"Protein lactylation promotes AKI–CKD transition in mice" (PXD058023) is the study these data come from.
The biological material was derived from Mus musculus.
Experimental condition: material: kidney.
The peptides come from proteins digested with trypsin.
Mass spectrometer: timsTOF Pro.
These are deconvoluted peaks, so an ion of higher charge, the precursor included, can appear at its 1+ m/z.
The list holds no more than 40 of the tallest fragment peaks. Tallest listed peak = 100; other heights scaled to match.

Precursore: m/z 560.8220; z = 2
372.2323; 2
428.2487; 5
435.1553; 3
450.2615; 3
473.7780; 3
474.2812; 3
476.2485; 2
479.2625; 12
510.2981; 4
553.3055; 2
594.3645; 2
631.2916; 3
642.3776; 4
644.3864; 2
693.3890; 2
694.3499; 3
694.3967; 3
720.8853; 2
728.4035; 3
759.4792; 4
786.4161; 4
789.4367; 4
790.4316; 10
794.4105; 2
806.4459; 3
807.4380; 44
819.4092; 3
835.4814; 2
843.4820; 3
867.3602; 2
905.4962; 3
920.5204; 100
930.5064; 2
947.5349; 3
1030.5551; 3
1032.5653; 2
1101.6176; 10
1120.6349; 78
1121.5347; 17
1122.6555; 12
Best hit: TVINK[hydroxyisobutyryl]FQGK
Probability: 0.90
Modifications: hydroxyisobutyrylation on K5
Formula: C51H85N13O15
Calculated mass: 1119.6288 Da
Bonds covered: 6 of 8
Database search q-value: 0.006
Source protein: Homogentisate 1,2-dioxygenase (Hgd, O09173)
Location: 244-252
Observed mass: 1119.629 Da
Cleavage: one end was not made by the enzyme
What each peak is: 428.2487 is b4; 450.2615 is b7-18^2+; 476.2485 is int NK[hydroxyisobutyryl]F; 479.2625 is y4; 510.2981 is y8^2+; 642.3776 is b5; 693.3890 is y5; 789.4367 is b6; 807.4380 is y6; 920.5204 is y7; 1120.6349 is precursor